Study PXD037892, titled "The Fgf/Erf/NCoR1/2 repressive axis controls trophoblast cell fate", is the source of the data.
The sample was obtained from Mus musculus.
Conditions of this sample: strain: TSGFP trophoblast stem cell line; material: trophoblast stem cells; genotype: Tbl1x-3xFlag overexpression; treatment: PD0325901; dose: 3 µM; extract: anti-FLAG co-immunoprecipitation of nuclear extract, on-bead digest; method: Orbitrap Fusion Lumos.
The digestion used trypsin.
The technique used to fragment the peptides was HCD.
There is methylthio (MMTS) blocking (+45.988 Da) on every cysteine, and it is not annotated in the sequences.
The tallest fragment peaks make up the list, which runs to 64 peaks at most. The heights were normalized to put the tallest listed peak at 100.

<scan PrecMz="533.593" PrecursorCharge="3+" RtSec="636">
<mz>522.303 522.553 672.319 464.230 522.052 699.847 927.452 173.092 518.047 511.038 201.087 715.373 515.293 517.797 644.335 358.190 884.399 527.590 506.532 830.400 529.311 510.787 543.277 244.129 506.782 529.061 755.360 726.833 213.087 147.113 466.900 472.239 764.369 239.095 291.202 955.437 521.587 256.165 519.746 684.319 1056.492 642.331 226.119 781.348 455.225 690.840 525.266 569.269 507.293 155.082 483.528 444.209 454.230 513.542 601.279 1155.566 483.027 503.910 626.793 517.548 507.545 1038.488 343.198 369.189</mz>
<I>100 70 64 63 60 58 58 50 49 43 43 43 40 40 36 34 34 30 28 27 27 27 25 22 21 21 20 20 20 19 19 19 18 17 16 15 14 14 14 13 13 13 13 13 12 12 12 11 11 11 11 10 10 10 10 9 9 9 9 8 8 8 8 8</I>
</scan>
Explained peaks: 147.11 (y1), 515.29 (y4), 644.34 (y5), 715.37 (y6), 358.19 (y6++), 830.40 (y7), 927.45 (y8), 464.23 (y8++), 1056.49 (y9), 1155.57 (y10), 642.33 (y11++), 699.85 (y12++), 466.90 (y12+++), 764.37 (y13++), 201.09 (b2), 444.21 (b4), 543.28 (b5), 672.32 (b6), 884.40 (b8), 955.44 (b9), 726.83 (b13++), 455.23 (y8-H2O++), 1038.49 (y9-H2O), 519.75 (y9-H2O++), 690.84 (y12-H2O++), 755.36 (y13-H2O++), 525.27 (b5-H2O), 173.09 (a2), 527.59 (precursor-H2O+++), 213.09 (PD internal), 244.13 (DK internal), 343.20 (DKV internal), 369.19 (SH(+15.99)K internal), 472.24 (EDKV internal)
ID: AEDKVEPDAESH(+15.99)KK
How sure: low
Neutral mass: 1597.757 Da